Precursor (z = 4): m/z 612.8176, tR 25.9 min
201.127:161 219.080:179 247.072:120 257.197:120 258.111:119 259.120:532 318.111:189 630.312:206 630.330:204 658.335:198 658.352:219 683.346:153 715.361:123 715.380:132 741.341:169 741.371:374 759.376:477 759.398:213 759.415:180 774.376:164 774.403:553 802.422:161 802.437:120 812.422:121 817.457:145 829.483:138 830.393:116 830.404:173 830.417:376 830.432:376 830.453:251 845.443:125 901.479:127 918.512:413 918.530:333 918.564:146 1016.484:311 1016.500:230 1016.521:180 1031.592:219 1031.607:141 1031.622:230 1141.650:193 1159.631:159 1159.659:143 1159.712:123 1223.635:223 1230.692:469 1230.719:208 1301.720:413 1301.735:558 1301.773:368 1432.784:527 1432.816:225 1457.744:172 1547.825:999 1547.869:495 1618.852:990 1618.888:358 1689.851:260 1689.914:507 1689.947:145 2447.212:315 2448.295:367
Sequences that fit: {"DLRSWTAADMAAQITKRKWEA": "99%"}
Elemental formula: C107H170N32O32S | Calculated mass: 2447.2380 Da | Precursor error: +1.4 ppm | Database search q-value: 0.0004 | Measured neutral mass: 2447.241 Da | Order taken from the database: D1-W5, K16-A21
Assigned peaks: y13 (1547.825); y14 (1618.852); y11 (1301.735); y13^2 (774.403); y12 (1432.784); b6 (759.376); y10 (1230.692); y7 (918.512); b7 (830.417); b6-H2O (741.371); b9 (1016.484); y15 (1689.851); a5 (630.330); b5 (658.335); y9-H2O (1141.650); internal ADM (318.111); internal DM-CO (219.080); a7 (802.422); a2 (201.127); y6 (817.457); y9 (1159.659); y8 (1031.607); b8 (901.479); y15^2 (845.443); b7-H2O (812.422); internal DM (247.072); internal AAD (258.111)

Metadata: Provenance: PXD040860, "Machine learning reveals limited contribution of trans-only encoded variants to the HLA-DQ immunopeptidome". The analysed material came from Homo sapiens. Sample conditions: run type: fraction series; strain: IHW09060; material: HLA-homozygous B lymphoblastoid cells; medium: RPMI with 15% fetal bovine serum and sodium pyruvate; extract: HLA-DQ-bound peptides (SPVL3 antibody affinity eluate); fraction: RP-HPLC fraction 23. Was there a digestion step? No, the peptides were measured without protease treatment. The spectra were recorded on TripleTOF 5600.